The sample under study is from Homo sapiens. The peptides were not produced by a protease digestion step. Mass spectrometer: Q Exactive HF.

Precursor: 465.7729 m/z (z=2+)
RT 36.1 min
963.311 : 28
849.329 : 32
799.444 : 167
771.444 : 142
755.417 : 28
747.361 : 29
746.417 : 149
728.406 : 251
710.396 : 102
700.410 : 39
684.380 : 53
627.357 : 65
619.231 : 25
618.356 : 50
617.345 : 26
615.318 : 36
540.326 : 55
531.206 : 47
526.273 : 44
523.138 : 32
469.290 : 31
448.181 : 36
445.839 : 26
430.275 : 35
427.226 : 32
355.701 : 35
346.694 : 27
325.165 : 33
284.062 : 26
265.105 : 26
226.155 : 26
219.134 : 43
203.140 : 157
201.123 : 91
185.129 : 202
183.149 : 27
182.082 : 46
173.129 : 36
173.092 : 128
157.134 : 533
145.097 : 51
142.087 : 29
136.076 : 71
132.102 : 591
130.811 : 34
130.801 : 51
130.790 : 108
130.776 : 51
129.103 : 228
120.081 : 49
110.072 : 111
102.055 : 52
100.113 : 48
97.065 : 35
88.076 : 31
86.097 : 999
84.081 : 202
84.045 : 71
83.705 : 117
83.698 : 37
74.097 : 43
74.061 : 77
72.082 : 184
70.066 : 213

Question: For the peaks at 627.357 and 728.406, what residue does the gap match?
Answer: A residue mass of 101.048, that of threonine (T), matches the observed gap of 101.049.

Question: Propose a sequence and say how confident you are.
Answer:
1) ALQRASTAL [secure, 99%]

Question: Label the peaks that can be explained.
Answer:
imm(T)	74.061
imm(Q-NH3)	84.045
imm(L/I)	86.097
y1	132.102
int TA-CO	145.097
a2	157.134
int TA	173.092
b2	185.129
y2	203.140
b7-H2O^2	355.701
b4	469.290
b5	540.326
y6	618.356
b6	627.357
a7	700.410
b7-H2O	710.396
b7	728.406
y7	746.417
a8	771.444
b8	799.444

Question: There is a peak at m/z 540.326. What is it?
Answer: Peak m/z 540.326 -> b5: the first 5 residues (ALQRA), charge 1+.